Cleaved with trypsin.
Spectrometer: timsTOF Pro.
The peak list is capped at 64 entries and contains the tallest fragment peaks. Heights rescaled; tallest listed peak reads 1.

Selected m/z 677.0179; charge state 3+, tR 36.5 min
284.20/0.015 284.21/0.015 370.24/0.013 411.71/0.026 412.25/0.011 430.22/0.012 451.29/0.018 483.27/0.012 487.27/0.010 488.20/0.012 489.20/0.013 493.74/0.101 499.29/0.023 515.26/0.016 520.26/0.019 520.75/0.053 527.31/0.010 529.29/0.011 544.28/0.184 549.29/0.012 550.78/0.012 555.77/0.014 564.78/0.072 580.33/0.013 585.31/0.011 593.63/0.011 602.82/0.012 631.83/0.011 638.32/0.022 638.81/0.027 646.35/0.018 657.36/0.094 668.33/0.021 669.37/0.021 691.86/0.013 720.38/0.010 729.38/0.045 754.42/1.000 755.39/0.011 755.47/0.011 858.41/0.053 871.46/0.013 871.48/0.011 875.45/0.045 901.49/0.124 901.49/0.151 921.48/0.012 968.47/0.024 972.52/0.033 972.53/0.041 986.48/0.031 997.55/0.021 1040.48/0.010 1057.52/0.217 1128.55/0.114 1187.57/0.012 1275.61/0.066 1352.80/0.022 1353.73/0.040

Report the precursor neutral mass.
Computed: 2028.032 Da. Method: (m/z − 1.00728) × 3.

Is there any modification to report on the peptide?
No.

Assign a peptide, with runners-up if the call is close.
KQLETEEQAAFPLGGASPR
Reliability: high, 99%

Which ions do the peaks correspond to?
487.27 is y5+; 544.28 is y6+; 657.36 is y7+; 754.42 is y8+; 901.49 is y9+; 972.53 is y10+; 370.24 is b3+; 499.29 is b4+; 729.38 is b6+; 858.41 is b7+; 986.48 is b8+; 493.74 is b8++; 1057.52 is b9+; 1128.55 is b10+; 564.78 is b10++; 1275.61 is b11+; 638.32 is b11++; 968.47 is b8-H2O+; 1040.48 is b9-NH3+; 520.26 is b9-H2O++; 520.75 is b9-NH3++; 555.77 is b10-H2O++

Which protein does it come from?
Amine oxidase [copper-containing] 3 (AOC3, Q9TTK6), residues 567 to 585; it is shared, with other genes numbering 2.

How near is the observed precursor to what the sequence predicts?
Error in ppm: +2.1 (calculated m/z 677.0165).